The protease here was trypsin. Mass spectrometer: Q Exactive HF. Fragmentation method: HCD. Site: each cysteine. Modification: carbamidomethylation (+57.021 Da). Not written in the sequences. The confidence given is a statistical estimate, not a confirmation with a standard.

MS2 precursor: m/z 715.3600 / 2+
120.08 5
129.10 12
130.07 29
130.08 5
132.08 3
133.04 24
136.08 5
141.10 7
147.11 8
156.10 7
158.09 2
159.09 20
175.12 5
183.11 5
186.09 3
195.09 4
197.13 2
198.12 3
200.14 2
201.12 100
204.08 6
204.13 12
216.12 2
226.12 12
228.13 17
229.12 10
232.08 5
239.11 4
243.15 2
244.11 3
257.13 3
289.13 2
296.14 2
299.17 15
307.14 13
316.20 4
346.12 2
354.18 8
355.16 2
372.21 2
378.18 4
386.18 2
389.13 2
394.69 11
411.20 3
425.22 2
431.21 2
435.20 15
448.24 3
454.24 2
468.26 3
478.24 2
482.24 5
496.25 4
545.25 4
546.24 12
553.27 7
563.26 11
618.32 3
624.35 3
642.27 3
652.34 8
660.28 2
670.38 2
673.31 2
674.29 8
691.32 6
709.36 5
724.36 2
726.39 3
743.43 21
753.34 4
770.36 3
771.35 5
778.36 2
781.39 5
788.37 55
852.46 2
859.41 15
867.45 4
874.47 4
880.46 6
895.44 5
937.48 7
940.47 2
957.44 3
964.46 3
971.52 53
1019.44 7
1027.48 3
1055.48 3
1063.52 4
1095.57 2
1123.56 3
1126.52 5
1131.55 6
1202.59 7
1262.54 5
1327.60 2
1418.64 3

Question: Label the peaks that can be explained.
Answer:
133.04,immonium C(cam)
158.09,y1-NH3+
175.12,y1+
200.14,a2+
228.13,b2+
299.17,b3+
372.21,y6++
431.21,y3-NH3+
448.24,y3+
726.39,y6-NH3+
743.43,y6+
874.47,y7+
971.52,y8+
1095.57,b10+
1131.55,y9+
1202.59,y10+

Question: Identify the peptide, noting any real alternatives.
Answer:
1. INACPMPVVICR - 0.99
Looks chimeric with: DISGLTHGVGWCAPQQGACK (3+, m/z 714.67): y1+ 147.11, b2+ 229.12, y2+ 307.14, y3+ 378.18, y4+ 435.20, y5+ 563.26, y6+ 691.32, b7+ 724.36, b8+ 781.39, y7+ 788.37, y8+ 859.41, b9+ 880.46, b10+ 937.48, y9+ 1019.44, b11+ 1123.56, y11+ 1262.54, y13+ 1418.64